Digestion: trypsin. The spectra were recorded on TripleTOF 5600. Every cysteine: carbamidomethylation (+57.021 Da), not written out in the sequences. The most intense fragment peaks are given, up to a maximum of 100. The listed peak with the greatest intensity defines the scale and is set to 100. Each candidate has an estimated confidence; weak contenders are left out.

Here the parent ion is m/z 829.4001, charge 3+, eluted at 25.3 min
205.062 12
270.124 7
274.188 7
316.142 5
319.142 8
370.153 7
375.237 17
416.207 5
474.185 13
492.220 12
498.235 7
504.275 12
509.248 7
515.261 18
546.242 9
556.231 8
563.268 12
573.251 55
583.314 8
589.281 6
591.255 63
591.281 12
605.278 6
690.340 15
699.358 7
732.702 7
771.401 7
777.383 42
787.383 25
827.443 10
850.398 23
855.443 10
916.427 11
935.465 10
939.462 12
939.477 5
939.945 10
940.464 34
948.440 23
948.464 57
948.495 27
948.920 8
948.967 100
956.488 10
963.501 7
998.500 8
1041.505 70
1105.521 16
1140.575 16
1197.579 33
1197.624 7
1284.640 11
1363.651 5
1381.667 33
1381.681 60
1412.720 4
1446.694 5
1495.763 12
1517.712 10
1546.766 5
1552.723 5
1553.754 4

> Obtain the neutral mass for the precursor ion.
From (m/z − 1.00728) × 3 we get 2485.178 Da.

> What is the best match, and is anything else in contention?
GM(ox)WTVPVFGNPSGVTYSWETVR (prob. 99%)

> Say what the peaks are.
mz,ion
205.062,b2+
274.188,y2+
319.142,internal FGN
375.237,y3+
474.185,b4-H2O+
504.275,y4+
515.261,internal PVFGN
563.268,a5+
573.251,b5-H2O+
591.255,b5+
699.358,y19+++
777.383,y6+
787.383,b7+
850.398,y15++
916.427,b8-H2O+
939.462,y17-H2O++
939.945,y17-NH3++
940.464,y7+
948.464,y17++
948.967,y17++ isotope
1041.505,y8+
1105.521,b10+
1140.575,y9+
1197.579,y10+
1284.640,y11+
1363.651,y12-H2O+
1381.681,y12+
1546.766,b15+
1552.723,y14+